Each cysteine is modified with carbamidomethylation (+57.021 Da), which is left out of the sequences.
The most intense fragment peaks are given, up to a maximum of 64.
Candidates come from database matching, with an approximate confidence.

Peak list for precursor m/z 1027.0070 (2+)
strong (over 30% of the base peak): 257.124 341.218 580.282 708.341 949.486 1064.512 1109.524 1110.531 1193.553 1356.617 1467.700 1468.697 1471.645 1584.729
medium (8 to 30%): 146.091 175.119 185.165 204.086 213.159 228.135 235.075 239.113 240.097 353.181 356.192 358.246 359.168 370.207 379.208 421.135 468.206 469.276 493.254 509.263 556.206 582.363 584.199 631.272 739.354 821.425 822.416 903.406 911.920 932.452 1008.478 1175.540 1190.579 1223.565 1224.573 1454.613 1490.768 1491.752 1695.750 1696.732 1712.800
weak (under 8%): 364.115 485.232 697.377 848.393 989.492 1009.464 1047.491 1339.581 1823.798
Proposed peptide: IVQQLDYEDQLQSNGFR (0.99)
Modifications: none
Monoisotopic mass: 2051.9912 Da
Matched intensity: 61%
Bonds covered: 14 of 16
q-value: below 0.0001
Precursor neutral mass: 2051.999 Da
Ion assignments: 175.119 (y1), 185.165 (a2), 213.159 (b2), 228.135 (internal VQ), 257.124 (internal QQ), 341.218 (b3), 356.192 (internal VQQ), 370.207 (internal QQL), 379.208 (y3), 469.276 (b4), 485.232 (internal QQLD), 493.254 (y4), 580.282 (y5), 582.363 (b5), 708.341 (y6), 821.425 (y7), 911.920 (y15-H2O++), 932.452 (y8-NH3), 949.486 (y8), 989.492 (b8), 1047.491 (y9-NH3), 1064.512 (y9), 1175.540 (y10-H2O), 1193.553 (y10), 1339.581 (y11-NH3), 1356.617 (y11), 1454.613 (y12-NH3), 1471.645 (y12), 1584.729 (y13), 1695.750 (y14-NH3), 1712.800 (y14)

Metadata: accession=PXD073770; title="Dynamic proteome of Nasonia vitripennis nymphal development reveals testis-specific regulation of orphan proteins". The sample was prepared from Nasonia vitripennis. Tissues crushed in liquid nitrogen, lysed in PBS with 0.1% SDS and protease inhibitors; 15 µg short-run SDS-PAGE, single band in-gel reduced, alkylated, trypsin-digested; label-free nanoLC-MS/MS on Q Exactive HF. Protease used: trypsin. Acquisition was done on Q Exactive HF.